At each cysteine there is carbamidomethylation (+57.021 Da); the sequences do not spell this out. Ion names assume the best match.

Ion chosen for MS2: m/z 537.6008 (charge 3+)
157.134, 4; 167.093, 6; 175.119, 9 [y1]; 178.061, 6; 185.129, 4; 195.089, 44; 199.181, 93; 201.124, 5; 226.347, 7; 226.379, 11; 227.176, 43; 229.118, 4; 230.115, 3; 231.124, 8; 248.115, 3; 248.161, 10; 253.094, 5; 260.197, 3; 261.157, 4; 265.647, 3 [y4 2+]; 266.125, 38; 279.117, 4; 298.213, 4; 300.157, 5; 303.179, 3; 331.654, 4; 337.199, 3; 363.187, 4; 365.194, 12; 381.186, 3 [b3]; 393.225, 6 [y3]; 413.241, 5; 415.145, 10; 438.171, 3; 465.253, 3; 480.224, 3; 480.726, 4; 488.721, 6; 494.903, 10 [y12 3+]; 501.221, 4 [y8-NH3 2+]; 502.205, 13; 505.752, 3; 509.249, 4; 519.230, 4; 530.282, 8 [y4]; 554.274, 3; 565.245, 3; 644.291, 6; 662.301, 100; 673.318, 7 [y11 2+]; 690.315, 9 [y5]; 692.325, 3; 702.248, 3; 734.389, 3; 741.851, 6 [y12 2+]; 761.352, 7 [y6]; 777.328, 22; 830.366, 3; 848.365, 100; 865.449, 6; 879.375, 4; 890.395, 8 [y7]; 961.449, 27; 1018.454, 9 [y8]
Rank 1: KHDLVQEACHFAR (very likely)
Modified residues: only the fixed ones
Monoisotopic mass: 1609.7783 Da
Mass error: +1.4 ppm
Explained intensity: 11%
Backbone bonds with an ion: 10 of 12
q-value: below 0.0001
Protein's organism: Homo sapiens
Precursor neutral mass: 1609.781 Da
Stretches of unproven order: L4-V5, F11-A12
Likely co-fragmented peptide: ILADPSDDTK/2 at m/z 537.77, with 227.176: b2; 248.161: y2; 298.213: b3; 363.187: y3; 413.241: b4; 565.245: y5; 662.301: y6; 777.328: y7; 848.365: y8; 961.449: y9

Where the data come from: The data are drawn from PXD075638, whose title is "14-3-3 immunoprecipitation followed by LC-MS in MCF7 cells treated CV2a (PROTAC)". The analysed material came from Homo sapiens. The sample: strain: MCF7; material: cells; extract: pan-14-3-3 immunoprecipitation. Digested with trypsin. Precursors were fragmented using HCD; instrument: Orbitrap Exploris 480.